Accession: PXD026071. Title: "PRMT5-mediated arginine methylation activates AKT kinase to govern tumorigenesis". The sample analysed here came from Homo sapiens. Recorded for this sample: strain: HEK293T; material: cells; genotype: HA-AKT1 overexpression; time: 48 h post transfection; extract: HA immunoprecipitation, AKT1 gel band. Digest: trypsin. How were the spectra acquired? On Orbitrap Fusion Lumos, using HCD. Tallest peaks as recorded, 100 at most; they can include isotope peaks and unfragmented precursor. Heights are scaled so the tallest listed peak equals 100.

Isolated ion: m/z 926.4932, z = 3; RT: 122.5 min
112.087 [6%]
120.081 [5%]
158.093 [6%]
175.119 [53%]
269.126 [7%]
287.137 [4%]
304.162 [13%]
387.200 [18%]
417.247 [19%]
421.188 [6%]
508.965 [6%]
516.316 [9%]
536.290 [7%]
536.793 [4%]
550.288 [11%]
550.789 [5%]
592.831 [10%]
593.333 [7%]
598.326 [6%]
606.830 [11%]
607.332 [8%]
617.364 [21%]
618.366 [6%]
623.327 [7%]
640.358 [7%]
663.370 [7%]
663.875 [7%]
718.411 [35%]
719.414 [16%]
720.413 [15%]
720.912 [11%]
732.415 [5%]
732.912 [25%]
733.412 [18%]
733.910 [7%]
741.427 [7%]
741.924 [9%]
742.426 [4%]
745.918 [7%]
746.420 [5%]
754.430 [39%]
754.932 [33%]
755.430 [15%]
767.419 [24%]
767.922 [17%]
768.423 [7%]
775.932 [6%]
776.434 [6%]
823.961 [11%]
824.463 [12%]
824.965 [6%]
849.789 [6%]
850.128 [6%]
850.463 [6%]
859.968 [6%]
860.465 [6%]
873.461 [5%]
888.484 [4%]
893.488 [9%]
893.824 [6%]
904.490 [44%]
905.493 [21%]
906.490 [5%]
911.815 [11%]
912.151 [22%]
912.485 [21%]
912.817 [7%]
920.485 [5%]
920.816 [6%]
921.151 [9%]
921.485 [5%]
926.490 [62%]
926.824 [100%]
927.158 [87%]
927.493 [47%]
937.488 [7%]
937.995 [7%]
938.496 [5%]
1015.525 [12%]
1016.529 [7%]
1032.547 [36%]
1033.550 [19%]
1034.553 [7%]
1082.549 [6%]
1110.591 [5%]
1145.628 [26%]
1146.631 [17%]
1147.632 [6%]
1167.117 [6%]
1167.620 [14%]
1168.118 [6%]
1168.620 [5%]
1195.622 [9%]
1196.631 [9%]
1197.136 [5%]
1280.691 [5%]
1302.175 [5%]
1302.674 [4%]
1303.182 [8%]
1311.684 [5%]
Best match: TERPRPNTFIIRC[+47.9847]LQWTTVIER
Match probability: 90%
Modifications: trioxidation on C13
Mass error: +4.9 ppm
Bonds covered: 16 of 21
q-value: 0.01
Protein match: RAC-alpha serine/threonine-protein kinase (AKT1, P31749)
Location: 65-86
Species: Homo sapiens
Measured neutral mass: 2776.458 Da
Order not fixed by the main ion series: T1-E2, P4-R5, P6-F9
Peak assignments:
112.087,imm(R-NH3)
120.081,imm(F)
158.093,y(1)-NH3
175.119,y(1)
287.137,y(2)-NH3
304.162,y(2)
387.200,b(3)
417.247,y(3)
421.188,internal IRC[+47.9847]
516.316,y(4)
550.288,b(9) 2+
550.789,b(9) 2+ 13C
606.830,b(10) 2+
607.332,b(10) 2+ 13C
617.364,y(5)
618.366,y(5) 13C
623.327,b(5)-NH3
640.358,b(5)
663.370,b(11) 2+
663.875,b(11) 2+ 13C
718.411,y(6)
719.414,y(6) 13C
732.415,b(12)-H2O 2+
732.912,b(12)-NH3 2+
733.412,b(12)-NH3 2+ 13C
733.910,b(12)-NH3 2+ 13C2
741.427,b(12) 2+
741.924,b(12) 2+ 13C
742.426,b(12) 2+ 13C2
849.789,y(20) 3+
850.128,y(20) 3+ 13C
850.463,y(20) 3+ 13C2
873.461,b(14) 2+
904.490,y(7)
905.493,y(7) 13C
906.490,y(7) 13C2
920.485,prec-H2O 3+
920.816,prec-H2O 3+ 13C
921.151,prec-H2O 3+ 13C2
921.485,prec-H2O 3+ 13C3
926.490,prec 3+
926.824,prec 3+ 13C
927.158,prec 3+ 13C2
927.493,prec 3+ 13C3
937.488,b(15) 2+
937.995,b(15) 2+ 13C
938.496,b(15) 2+ 13C2
1015.525,y(8)-NH3
1016.529,y(8)-NH3 13C
1032.547,y(8)
1033.550,y(8) 13C
1034.553,y(8) 13C2
1082.549,b(9)-NH3
1145.628,y(9)
1146.631,y(9) 13C
1147.632,y(9) 13C2
1195.622,b(10)-NH3
1196.631,b(10)-NH3 13C
1302.175,b(21) 2+
1302.674,b(21) 2+ 13C
1303.182,b(21) 2+ 13C2